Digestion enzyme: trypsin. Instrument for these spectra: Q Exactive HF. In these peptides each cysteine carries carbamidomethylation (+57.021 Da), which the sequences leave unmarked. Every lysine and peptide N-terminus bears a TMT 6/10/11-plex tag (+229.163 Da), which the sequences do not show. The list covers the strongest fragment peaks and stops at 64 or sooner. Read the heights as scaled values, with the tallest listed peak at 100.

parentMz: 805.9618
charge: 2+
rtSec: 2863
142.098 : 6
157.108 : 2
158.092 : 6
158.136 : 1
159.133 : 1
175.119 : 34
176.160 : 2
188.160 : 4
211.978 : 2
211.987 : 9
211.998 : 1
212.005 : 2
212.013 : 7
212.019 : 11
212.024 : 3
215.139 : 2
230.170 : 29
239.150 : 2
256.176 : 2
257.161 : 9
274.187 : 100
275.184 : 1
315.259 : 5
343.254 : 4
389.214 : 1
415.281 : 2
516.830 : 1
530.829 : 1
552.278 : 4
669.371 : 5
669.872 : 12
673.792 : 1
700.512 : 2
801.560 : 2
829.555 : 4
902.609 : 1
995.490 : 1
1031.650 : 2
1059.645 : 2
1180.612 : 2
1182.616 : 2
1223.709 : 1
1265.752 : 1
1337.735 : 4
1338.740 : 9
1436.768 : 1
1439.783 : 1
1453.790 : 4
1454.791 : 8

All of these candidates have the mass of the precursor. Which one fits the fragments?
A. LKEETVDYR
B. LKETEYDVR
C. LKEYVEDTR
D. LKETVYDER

B. How many b and y ions match? 6 for A, 10 for B, 4 for C and 4 for D.

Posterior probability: 0.99
What each peak is:
ion	m/z
y(1)-18	157.108
y(1)-17	158.092
y(1)	175.119
cleaved tag	230.170
y(2)-18	256.176
y(2)-17	257.161
y(2)	274.187
a(1)	315.259
b(1)	343.254
y(3)	389.214
y(4)	552.278
b(7)^2	669.371
b(2)	700.512
a(3)	801.560
b(3)	829.555
a(5)	1031.650
b(5)	1059.645
b(7)	1337.735